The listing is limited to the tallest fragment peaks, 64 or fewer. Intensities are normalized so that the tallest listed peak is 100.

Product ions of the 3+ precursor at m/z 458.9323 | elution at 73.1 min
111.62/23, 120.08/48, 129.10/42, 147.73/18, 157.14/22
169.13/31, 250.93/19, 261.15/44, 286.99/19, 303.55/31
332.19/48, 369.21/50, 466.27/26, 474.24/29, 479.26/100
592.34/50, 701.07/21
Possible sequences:
  LSC[+71.0371]VPVLIFANK [90%]
Calculated mass: 1373.7741 Da | Share of listed intensity explained: 58% | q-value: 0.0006 | Species: Bos taurus | Observed mass: 1373.775 Da
Identified fragments: 120.08 -> F immonium, 129.10 -> y1-H2O, 261.15 -> y2, 332.19 -> y3, 474.24 -> b4, 479.26 -> y4, 592.34 -> y5

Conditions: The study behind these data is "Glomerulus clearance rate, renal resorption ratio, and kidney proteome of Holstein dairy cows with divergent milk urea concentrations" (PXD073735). Sample from Bos taurus. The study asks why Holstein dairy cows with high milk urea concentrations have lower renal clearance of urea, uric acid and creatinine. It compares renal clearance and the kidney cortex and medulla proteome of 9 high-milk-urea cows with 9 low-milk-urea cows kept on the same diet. Experimental condition: strain: German Holstein; material: kidney cortex and medulla; medium: total mixed ration, 15% crude protein. The proteins had been digested by trypsin. Spectrometer: Q Exactive HF.